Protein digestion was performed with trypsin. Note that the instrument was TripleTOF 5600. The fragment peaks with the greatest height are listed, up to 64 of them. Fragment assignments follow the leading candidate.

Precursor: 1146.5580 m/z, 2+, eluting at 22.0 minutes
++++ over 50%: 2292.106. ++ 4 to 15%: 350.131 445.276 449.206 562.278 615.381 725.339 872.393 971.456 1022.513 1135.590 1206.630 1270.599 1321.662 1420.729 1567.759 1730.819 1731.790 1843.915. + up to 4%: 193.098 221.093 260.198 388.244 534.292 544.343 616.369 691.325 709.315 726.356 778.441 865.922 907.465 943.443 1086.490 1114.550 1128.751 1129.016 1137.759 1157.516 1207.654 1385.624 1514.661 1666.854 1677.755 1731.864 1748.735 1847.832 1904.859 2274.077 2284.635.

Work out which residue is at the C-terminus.
That is lysine (K).

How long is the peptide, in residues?
A total of 20 residues.

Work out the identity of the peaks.
193.10 a2 | 221.09 b2 | 260.20 y2 | 350.13 b3 | 445.28 y4 | 449.21 b4 | 534.29 a5 | 544.34 y5 | 562.28 b5 | 615.38 y6 | 725.34 b6 | 778.44 y7 | 865.92 y15(2+) | 872.39 b7 | 971.46 b8 | 1022.51 y9 | 1086.49 b9 | 1114.55 precursor-64(2+) | 1135.59 y10 | 1157.52 b10 | 1206.63 y11 | 1270.60 b11 | 1321.66 y12 | 1385.62 b12 | 1420.73 y13 | 1514.66 b13 | 1567.76 y14 | 1677.76 b14 | 1730.82 y15 | 1843.92 y16 | 1847.83 b16 | 1904.86 b17 | 2292.11 precursor

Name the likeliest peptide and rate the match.
GYEVLYM[+15.9949]VDAIDEYAVGQLK
Assignment confidence: very high

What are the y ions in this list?
y2, y4, y5, y6, y7, y9, y10, y11, y12, y13, y14, y15 and y16.

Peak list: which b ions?
b2, b3, b4, b5, b6, b7, b8, b9, b10, b11, b12, b13, b14, b16 and b17.

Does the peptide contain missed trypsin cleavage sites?
It has none.

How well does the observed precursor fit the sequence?
Theoretical m/z 1146.5589; mass error -0.7 ppm.